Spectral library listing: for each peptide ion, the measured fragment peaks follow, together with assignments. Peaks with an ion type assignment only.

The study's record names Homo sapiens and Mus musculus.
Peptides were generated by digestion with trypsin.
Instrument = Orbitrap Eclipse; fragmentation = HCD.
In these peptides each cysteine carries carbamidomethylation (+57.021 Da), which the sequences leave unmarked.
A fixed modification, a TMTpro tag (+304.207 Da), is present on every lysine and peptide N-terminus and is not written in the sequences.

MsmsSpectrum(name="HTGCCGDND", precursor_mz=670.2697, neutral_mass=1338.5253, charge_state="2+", mzs=np.array([1092.452,760.372,732.377,600.342,595.238,582.331,563.140,546.730,543.321,537.724,525.310,515.326,493.117,489.216,460.705,447.130,442.273,414.278,380.690,378.090,371.685,333.086,319.107,305.214,248.088,231.061,230.077]), intensities=np.array([6,25,31,40,8,9,14,37,34,9,8,8,9,13,9,6,100,44,32,7,10,26,8,18,11,16,7]), ion=["b7","b4","a4","b3","b8-17^2","b3-18","y5-17","b7^2","b2","b7-18^2","b2-18","a2","int CCGD","b6^2","b5^2","int CGDN","b1","a1","b4^2","int GCC","b4-18^2","int CGD","int TGC","whole tag","y2","y2-17","y2-18"])
Confidence: 99%

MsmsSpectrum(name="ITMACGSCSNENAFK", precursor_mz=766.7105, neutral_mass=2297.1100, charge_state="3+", mzs=np.array([1025.508,1007.497,997.513,938.476,881.454,853.459,783.469,721.424,693.429,669.426,650.387,632.377,622.393,598.389,519.346,501.336,451.320,418.299,390.304,305.215,305.092,287.081,248.070,244.093,226.082,202.082,120.081]), intensities=np.array([20,15,12,20,28,12,16,79,9,31,66,10,11,73,45,15,100,58,23,49,8,10,7,10,9,8,17]), ion=["b7","b7-18","a7","b6","b5","a5","y4","b4","a4","y3","b3","b3-18","a3","y2","b2","b2-18","y1","b1","a1","whole tag","int CGS","int CGS-18","int SC","int NE","int NE-18","int SN","imm. F"])
Confidence: 99%

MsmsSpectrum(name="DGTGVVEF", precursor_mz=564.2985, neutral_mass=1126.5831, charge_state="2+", mzs=np.array([962.508,833.468,805.474,734.400,716.391,706.405,635.332,617.322,607.338,578.311,560.301,550.316,477.263,420.242,392.247,305.215,277.118,229.118,201.123,166.086,120.081]), intensities=np.array([1,9,3,68,2,40,100,7,4,12,3,3,5,11,1,6,31,10,11,26,20]), ion=["b7","b6","a6","b5","b5-18","a5","b4","b4-18","a4","b3","b3-18","a3","b2","b1","a1","whole tag","y2-18","int VE","int VE-28","y1","imm. F"])
Confidence: 99%

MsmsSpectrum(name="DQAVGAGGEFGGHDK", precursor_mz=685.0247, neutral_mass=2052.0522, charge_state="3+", mzs=np.array([1089.549,965.519,964.517,961.509,960.506,903.484,847.467,846.463,817.448,775.427,760.427,718.405,703.406,690.411,619.337,591.342,566.347,548.300,520.306,482.762,451.320,420.241,409.228,367.136,352.207,305.215,253.093,244.093,195.088,167.093,120.081]), intensities=np.array([12,10,9,11,9,8,14,14,21,32,12,40,14,11,100,20,65,51,8,8,58,46,10,9,25,21,12,9,8,8,39]), ion=["b9","y6+i","y6","b8+i","b8","b7","b6+i","b6","y5","b5","y4","b4","y3","a4","b3","a3","y2","b2","a2","y6^2","y1","b1","y5^2","int GGHD","y3^2","whole tag","int HD","int GGE","int GH","int GH-28","imm. F"])
Confidence: 99%